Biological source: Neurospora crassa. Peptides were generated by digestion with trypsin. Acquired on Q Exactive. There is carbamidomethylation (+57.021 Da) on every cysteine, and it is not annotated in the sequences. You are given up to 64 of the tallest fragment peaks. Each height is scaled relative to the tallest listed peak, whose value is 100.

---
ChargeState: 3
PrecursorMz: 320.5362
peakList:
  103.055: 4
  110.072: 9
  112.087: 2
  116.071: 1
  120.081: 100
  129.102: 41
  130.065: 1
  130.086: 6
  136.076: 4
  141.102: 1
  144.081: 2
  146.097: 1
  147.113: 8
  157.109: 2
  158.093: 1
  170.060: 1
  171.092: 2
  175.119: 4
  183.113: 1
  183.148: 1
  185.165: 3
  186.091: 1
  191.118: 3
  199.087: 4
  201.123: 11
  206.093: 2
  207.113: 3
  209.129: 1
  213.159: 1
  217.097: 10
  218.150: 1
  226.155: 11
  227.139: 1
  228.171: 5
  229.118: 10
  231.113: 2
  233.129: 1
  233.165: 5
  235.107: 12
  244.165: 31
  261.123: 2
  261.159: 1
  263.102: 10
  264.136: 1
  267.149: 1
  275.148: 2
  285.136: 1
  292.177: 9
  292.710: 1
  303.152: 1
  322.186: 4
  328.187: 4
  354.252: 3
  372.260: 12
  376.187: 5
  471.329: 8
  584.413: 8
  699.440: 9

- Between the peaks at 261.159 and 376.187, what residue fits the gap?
  The match is aspartate (D): gap 115.028, residue mass 115.027.

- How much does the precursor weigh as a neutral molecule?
  (m/z − 1.00728) × 3 = 958.587 Da.

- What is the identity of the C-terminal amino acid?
  Lysine [K].

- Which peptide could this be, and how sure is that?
  LFDLVKPK - very strong, 99%

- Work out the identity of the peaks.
  m/z 120.081: imm. F
m/z 129.102: y1-H2O
m/z 130.086: y1-NH3
m/z 147.113: y1
m/z 185.165: LV-CO internal
m/z 201.123: DL-CO internal
m/z 213.159: LV internal
m/z 226.155: y2-H2O
m/z 227.139: y2-NH3
m/z 228.171: VK internal
m/z 229.118: DL internal
m/z 233.165: a2
m/z 235.107: FD-CO internal
m/z 244.165: y2
m/z 261.159: b2
m/z 263.102: FD internal
m/z 292.710: y5 2+
m/z 328.187: DLV internal
m/z 354.252: y3-H2O
m/z 372.260: y3
m/z 376.187: b3
m/z 471.329: y4
m/z 584.413: y5
m/z 699.440: y6

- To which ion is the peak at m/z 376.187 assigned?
  m/z 376.187 is due to b3, that is, the first 3 residues (LFD), charge 1+.

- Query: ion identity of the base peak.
  m/z: 120.081 | Ion: imm. F | Description: the immonium ion of phenylalanine

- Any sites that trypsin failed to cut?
  None present.